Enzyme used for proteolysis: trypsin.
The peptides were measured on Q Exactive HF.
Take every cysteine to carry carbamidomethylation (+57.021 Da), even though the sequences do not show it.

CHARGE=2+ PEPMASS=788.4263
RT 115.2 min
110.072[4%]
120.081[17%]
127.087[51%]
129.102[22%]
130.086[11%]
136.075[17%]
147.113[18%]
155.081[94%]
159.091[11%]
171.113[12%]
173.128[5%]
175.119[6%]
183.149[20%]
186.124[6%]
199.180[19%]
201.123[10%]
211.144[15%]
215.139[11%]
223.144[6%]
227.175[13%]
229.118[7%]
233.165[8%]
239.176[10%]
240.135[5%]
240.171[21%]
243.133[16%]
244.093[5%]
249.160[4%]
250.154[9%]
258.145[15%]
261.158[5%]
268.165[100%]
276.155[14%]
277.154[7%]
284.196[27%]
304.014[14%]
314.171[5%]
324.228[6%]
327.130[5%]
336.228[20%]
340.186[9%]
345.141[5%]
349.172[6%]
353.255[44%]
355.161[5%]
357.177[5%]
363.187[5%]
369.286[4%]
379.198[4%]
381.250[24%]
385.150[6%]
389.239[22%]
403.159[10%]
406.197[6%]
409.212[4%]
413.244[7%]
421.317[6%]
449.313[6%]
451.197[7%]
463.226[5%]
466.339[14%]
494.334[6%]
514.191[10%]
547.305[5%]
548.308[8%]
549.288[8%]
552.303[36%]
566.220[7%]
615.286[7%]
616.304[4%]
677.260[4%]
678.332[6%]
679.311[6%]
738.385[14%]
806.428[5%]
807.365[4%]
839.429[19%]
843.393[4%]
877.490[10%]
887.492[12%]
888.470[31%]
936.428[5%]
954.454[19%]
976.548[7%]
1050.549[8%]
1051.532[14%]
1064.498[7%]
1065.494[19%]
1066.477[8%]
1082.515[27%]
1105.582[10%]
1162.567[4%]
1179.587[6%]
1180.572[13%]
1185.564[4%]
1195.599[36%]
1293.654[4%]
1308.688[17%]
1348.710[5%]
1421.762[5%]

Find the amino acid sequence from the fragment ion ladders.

A precursor at m/z 788.4263 with charge 2+ means a neutral mass of 1574.838 Da.

Starting from water plus a proton (19.018), the y series reads from the C-terminus:
y1 147.113: +128.095 = K
y2 276.155: +129.042 = E
y3 389.239: +113.084 = L/I
y4 552.303: +163.064 = Y
y5 738.385: +186.082 = W
y6 839.429: +101.044 = T
y7 954.454: +115.025 = D
y8 1082.515: +128.061 = Q
y9 1195.599: +113.084 = L/I
y10 1308.688: +113.089 = L/I
y11 1421.762: +113.074 = L/I
Whole peptide (MH+) minus the last y ion: 154.08 = a gap, perhaps G + P

b ladder, read from the N-terminal end, beginning with a proton (1.007):
b2 155.081: +154.074 = a gap, perhaps G + P
b3 268.165: +113.084 = L/I
b4 381.250: +113.085 = L/I
b5 494.334: +113.084 = L/I

Reading, N- to C-terminus: [154.074 Da]LLLQDTWYLEK (unresolved stretches are given as masses). I and L are not distinguished.

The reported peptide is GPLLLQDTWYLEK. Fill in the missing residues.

GP weighs 154.074, for the gap of 154.074.
The peptide's calculated mass is 1574.834 Da.

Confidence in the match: 0.99
Peak labels:
147.113 y1
276.155 y2
389.239 y3
552.303 y4
738.385 y5
839.429 y6
954.454 y7
1082.515 y8
1195.599 y9
1308.688 y10
1421.762 y11
155.081 b2
268.165 b3
381.250 b4
494.334 b5
129.102 y1-H2O
130.086 y1-NH3
258.145 y2-H2O
1064.498 y8-H2O
1065.494 y8-NH3
250.154 b3-H2O
127.087 a2
240.171 a3
353.255 a4
466.339 a5
183.149 internal PL-CO
199.180 internal LL-CO
211.144 internal PL
215.139 internal LE-CO
227.175 internal LL
243.133 internal LE
244.093 internal QD
249.160 internal YL-CO
277.154 internal YL
324.228 internal PLL
327.130 internal QDT-H2O
345.141 internal QDT
357.177 internal LQD
385.150 internal DTW-H2O
403.159 internal DTW
406.197 internal YLE
451.197 internal TWY
566.220 internal DTWY
136.075 imm. Y
159.091 imm. W